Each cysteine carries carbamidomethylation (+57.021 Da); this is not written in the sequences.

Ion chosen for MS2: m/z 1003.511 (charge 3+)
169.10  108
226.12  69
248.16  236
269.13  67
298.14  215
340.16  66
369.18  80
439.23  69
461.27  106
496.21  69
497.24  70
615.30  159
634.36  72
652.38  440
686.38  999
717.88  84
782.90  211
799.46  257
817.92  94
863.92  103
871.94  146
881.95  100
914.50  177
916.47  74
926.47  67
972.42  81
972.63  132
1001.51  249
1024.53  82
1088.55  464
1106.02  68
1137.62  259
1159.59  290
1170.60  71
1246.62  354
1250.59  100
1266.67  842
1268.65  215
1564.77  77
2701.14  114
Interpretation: ERLGPVPSSTIEPAEAQSASSDLPQNVTK (99%)
Modified residues: none
Calculated mass: 3007.5098 Da
Intensity explained: 81%
Bonds covered: 15 of 28
Protein match: RNA-binding protein 26 (RBM26, Q5T8P6)
Species: Homo sapiens
Neutral mass: 3007.511 Da
Order not shown by the fragments: E1-V6, P7-T10, P13-A14, E15-A16, P24-Q25, N26-V27, T28-K29
Identified fragments:
169.10  108 <int(PA)>
226.12  69 <n/a>
248.16  236 <y2>
269.13  67 <b2-17>
298.14  215 <int(EPA)>
340.16  66 <int(PQN)>
369.18  80 <int(PAEA)>
439.23  69 <b4-17>
461.27  106 <y4>
496.21  69 <n/a>
497.24  70 <n/a>
615.30  159 <y12-17(2+)>
634.36  72 <b6-18>
652.38  440 <b6>
686.38  999 <y6>
717.88  84 <b14(2+)>
782.90  211 <n/a>
799.46  257 <y7>
817.92  94 <b16(2+)>
863.92  103 <n/a>
871.94  146 <y17(2+)>
881.95  100 <b17(2+)>
914.50  177 <y8>
916.47  74 <b18-18(2+)>
926.47  67 <n/a>
972.42  81 <n/a>
972.63  132 <n/a>
1001.51  249 <y9>
1024.53  82 <b10>
1088.55  464 <y10>
1106.02  68 <n/a>
1137.62  259 <b11>
1159.59  290 <y11>
1170.60  71 <n/a>
1246.62  354 <y12>
1250.59  100 <n/a>
1266.67  842 <b12>
1268.65  215 <n/a>
1564.77  77 <n/a>
2701.14  114 <n/a>

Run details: Organism(s): Homo sapiens. Sample details: method: Q Exactive, LC-MS/MS. The digest was prepared with trypsin. Ion dissociation was performed by HCD.